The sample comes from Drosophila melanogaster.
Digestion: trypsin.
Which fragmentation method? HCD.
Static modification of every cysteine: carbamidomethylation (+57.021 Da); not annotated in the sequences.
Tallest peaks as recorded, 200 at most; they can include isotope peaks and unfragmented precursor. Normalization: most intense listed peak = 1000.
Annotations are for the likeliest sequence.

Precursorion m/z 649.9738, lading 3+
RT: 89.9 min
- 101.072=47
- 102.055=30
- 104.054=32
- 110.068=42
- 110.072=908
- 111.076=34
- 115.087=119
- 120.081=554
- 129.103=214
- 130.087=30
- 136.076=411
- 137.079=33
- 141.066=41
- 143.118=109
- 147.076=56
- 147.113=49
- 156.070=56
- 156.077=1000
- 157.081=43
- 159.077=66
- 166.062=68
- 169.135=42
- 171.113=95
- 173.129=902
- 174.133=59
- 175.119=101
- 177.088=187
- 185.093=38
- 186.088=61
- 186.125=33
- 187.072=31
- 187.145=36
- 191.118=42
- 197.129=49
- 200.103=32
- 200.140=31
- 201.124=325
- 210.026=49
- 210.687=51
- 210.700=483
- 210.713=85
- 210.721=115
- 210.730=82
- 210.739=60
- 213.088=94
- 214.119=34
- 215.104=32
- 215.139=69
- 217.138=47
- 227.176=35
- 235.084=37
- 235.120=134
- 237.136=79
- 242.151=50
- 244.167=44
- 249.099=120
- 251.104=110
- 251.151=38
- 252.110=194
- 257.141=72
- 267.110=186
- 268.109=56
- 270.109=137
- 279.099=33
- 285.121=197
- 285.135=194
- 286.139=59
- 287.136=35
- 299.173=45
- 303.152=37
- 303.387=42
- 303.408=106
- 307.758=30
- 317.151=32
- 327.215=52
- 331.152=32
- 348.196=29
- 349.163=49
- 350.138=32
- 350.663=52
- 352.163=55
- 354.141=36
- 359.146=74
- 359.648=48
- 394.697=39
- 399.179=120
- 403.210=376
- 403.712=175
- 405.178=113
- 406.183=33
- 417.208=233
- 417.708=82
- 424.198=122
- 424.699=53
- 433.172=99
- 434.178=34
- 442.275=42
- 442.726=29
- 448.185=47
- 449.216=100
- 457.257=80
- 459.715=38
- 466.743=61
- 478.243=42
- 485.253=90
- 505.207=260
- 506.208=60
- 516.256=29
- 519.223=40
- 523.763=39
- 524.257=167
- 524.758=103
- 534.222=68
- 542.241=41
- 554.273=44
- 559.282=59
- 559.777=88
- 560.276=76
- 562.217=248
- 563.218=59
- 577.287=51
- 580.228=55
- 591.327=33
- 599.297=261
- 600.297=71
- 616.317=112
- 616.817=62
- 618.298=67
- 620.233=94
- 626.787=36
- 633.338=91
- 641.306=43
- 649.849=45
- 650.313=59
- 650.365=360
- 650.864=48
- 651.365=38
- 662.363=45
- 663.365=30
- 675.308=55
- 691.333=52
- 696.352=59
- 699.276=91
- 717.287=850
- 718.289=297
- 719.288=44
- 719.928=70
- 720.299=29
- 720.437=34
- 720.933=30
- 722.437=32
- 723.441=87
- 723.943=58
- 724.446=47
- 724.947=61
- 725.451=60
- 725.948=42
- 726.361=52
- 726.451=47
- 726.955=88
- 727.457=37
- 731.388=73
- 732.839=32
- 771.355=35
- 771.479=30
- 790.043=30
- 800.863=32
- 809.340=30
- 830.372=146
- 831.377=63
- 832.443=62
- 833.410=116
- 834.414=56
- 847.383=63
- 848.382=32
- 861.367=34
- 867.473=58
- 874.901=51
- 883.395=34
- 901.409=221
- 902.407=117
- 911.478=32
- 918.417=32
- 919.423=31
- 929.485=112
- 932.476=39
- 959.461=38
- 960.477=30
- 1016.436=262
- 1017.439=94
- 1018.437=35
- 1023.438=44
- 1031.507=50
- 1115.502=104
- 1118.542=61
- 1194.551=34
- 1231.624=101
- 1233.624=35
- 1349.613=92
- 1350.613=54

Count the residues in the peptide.
17 residues in total.

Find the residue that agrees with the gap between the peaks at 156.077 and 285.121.
The gap comes to 129.044. The residue that fits is glutamate (E), residue mass 129.043.

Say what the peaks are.
imm(E) at 102.06, imm(H) at 110.07, imm(H) iso1 at 111.08, imm(F) at 120.08, imm(Y) at 136.08, imm(Y) iso1 at 137.08, y1+ at 156.08, y1+ iso1 at 157.08, internal N(deam)A-CO at 159.08, a2+ at 173.13, a2+ iso1 at 174.13, internal PD-CO at 185.09, internal N(deam)A at 187.07, b2+ at 201.12, internal PD at 213.09, internal VN(deam) at 215.10, internal PH at 235.12, internal HV at 237.14, internal HN at 252.11, internal FH-CO at 257.14, y2-H2O+ at 267.11, internal PDG at 270.11, y2+ at 285.12, internal FH at 285.14, internal VN(deam)A at 286.14, b3+ at 348.20, internal HNP at 349.16, y6-H2O++ at 350.14, internal HVN(deam) at 352.16, y6++ at 359.15, y6++ iso1 at 359.65, internal FHN at 399.18, b7++ at 417.21, b7++ iso1 at 417.71, internal PDGY at 433.17, internal PDGY iso1 at 434.18, y3+ at 448.19, internal PHVN(deam) at 449.22, a4+ at 457.26, b8++ at 466.74, b4+ at 485.25, y4+ at 505.21, y4+ iso1 at 506.21, b9++ at 524.26, b9++ iso1 at 524.76, b10++ at 559.78, b10++ iso1 at 560.28, internal PDGYE at 562.22, internal PDGYE iso1 at 563.22, b5+ at 599.30, b5+ iso1 at 600.30, b11++ at 616.32, b11++ iso1 at 616.82, y5+ at 620.23, y11++ at 626.79, internal PHVN(deam)AL at 633.34, y12++ at 675.31, b6+ at 696.35, y6-H2O+ at 699.28, y6+ at 717.29, y6+ iso1 at 718.29, y6+ iso2 at 719.29, y14++ at 800.86, y7+ at 830.37, y7+ iso1 at 831.38, b7+ at 833.41, b7+ iso1 at 834.41, y8-H2O+ at 883.40, y8+ at 901.41, y8+ iso1 at 902.41, b8+ at 932.48, y9+ at 1016.44, y9+ iso1 at 1017.44, y9+ iso2 at 1018.44, y10+ at 1115.50, b10+ at 1118.54, b11+ at 1231.62, y12+ at 1349.61, y12+ iso1 at 1350.61

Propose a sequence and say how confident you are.
SLFHNPHVN(deam)ALPDGYEH [high]

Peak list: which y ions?
y1, y2, y3, y4, y5, y6, y7, y8, y9, y10, y11, y12 and y14.